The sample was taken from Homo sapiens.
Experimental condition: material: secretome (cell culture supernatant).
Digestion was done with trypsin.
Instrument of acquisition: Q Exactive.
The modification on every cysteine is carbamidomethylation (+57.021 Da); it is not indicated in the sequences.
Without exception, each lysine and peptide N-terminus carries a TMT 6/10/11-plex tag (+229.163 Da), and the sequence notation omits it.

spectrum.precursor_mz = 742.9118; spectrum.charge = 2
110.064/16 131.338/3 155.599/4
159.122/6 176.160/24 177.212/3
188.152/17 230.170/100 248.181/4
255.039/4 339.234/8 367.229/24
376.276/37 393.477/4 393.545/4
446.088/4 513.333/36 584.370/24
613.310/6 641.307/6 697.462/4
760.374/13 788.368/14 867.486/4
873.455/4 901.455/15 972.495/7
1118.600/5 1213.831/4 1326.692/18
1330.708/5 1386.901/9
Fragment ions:
mz,ion
376.276,y1
513.333,y2
584.370,y3
697.462,y4
1118.600,y7
367.229,b1
641.307,b3
788.368,b4
901.455,b5
972.495,b6
339.234,a1
613.310,a3
760.374,a4
873.455,a5
230.170,whole tag
Ranked matches:
* HNCFLAHK, probability 99%
Elemental formula: C61[13C]8H107N17[15N]2O15S
Matched intensity: 70%
Bond coverage: 6 of 7
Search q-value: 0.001
Protein: Alpha-fetoprotein (AFP, P02771)
Protein's organism: Homo sapiens
Stretches of unproven order: N2-C3